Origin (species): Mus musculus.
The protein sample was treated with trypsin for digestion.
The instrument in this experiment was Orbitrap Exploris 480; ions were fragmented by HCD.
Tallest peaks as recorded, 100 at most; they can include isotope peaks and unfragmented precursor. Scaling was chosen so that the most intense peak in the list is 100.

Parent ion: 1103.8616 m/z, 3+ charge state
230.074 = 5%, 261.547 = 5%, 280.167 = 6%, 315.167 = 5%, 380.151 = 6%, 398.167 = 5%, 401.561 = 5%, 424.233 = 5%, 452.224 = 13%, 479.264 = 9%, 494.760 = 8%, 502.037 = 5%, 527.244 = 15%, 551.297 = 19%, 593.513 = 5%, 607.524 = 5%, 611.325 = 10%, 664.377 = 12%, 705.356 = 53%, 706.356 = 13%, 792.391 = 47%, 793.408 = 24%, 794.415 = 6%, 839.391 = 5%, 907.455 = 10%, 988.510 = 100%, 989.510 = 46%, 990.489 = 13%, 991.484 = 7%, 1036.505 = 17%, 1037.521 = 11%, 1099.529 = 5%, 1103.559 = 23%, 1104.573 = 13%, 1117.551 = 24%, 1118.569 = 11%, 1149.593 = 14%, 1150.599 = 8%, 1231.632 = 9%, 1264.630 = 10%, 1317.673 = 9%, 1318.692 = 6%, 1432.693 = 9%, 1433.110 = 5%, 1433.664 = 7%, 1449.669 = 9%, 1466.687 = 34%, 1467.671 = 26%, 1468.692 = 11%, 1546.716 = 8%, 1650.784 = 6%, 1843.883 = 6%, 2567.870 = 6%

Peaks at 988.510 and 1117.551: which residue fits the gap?
The observed gap, 129.041, agrees with the residue mass of glutamate (E), 129.043.

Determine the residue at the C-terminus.
K (lysine).

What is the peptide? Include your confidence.
GASHVVLENEIDSDPSLNDSLEPVSPEFQGK
Confidence in the match: 0.99
Alternative assignments: nothing close

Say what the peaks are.
y9: 988.510
y6: 705.356
y7: 792.391
y9+i: 989.510
b14: 1466.687
b8: 793.408
y10: 1117.551
b6: 551.297
b10: 1036.505
int PSLND: 527.244
b11: 1149.593
y6+i: 706.356
b5: 452.224
b7: 664.377
b12: 1264.630
b9: 907.455
y13: 1432.693
y4: 479.264
y12: 1317.673
b14-NH3: 1449.669
y14: 1546.716
y9^2: 494.760
b11+i: 1150.599
b16: 1650.784
y17: 1843.883
b8+i: 794.415
y3-NH3: 315.167
a5: 424.233
y10-H2O: 1099.529